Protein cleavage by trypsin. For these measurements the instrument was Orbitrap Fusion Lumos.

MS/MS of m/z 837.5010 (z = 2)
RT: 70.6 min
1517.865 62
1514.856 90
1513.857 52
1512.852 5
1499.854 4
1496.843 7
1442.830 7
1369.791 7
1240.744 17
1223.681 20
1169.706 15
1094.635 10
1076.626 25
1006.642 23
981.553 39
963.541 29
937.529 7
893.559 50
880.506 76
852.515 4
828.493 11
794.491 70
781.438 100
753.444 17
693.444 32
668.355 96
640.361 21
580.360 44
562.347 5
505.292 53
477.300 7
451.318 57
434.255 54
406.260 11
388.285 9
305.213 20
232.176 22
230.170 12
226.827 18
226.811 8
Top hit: [TMTpro]-EAYIVTIEK[TMTpro]
Assignment confidence: 99%
Other candidates: none
Mods: a TMTpro tag on the N-terminus and a TMTpro tag on K9; Residues whose order the peaks leave open: none
Peaks accounted for: [(305.213, "intact tag"), (406.260, "a1"), (434.255, "b1"), (451.318, "y1"), (477.300, "a2"), (505.292, "b2"), (562.347, "y2-H2O"), (580.360, "y2"), (640.361, "a3"), (668.355, "b3"), (693.444, "y3"), (753.444, "a4"), (781.438, "b4"), (794.491, "y4"), (828.493, "p-H2O^2"), (852.515, "a5"), (880.506, "b5"), (893.559, "y5"), (963.541, "b6-H2O"), (981.553, "b6"), (1006.642, "y6"), (1076.626, "b7-H2O"), (1094.635, "b7"), (1169.706, "y7"), (1223.681, "b8"), (1240.744, "y8")]